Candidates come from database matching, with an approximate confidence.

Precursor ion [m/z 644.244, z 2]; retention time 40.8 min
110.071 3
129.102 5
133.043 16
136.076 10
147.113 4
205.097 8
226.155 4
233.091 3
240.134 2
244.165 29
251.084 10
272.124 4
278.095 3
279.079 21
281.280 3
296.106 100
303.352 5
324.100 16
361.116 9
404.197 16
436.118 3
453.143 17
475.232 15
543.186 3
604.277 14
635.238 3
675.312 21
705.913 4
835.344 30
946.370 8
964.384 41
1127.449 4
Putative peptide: C(+57.02)YEC(+57.02)AEAC(+57.02)PK (very high)
PTMs: carbamidomethylation on C1, carbamidomethylation on C4 and carbamidomethylation on C8 | Chemical formula: C51H78N14O19S3 | Calculated monoisotopic mass: 1286.4730 Da | Share of listed intensity explained: 84% | Bond coverage: 9 of 9 | Measured neutral mass: 1286.473 Da
Peak annotations:
110.071 3 ?
129.102 5 y_1-H2O
133.043 16 a_1
136.076 10 immonium Y
147.113 4 y_1
205.097 8 ?
226.155 4 y_2-H2O
233.091 3 ?
240.134 2 ?
244.165 29 y_2
251.084 10 ?
272.124 4 internal-AEA
278.095 3 ?
279.079 21 ?
281.280 3 ?
296.106 100 a_2
303.352 5 ?
324.100 16 b_2
361.116 9 internal-EC(+57.02)A
404.197 16 y_3
436.118 3 ?
453.143 17 b_3
475.232 15 y_4
543.186 3 ?
604.277 14 y_5
635.238 3 p-H2O++
675.312 21 y_6
705.913 4 ?
835.344 30 y_7
946.370 8 y_8-H2O
964.384 41 y_8
1127.449 4 y_9

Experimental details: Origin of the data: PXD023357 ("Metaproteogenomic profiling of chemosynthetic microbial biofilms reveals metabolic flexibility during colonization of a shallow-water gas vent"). Sample conditions: organism: microbial mat metagenome (Epsilon- and Gammaproteobacteria); material: filamentous microbial biofilm; setting: shallow-water marine gas vent, about 3 m depth; extract: total protein, Laemmli buffer and urea, in-gel trypsin digest; method: label-free nanoLC-MS/MS, C18, Q Exactive HF, data-dependent acquisition. Proteins were subjected to digestion with trypsin.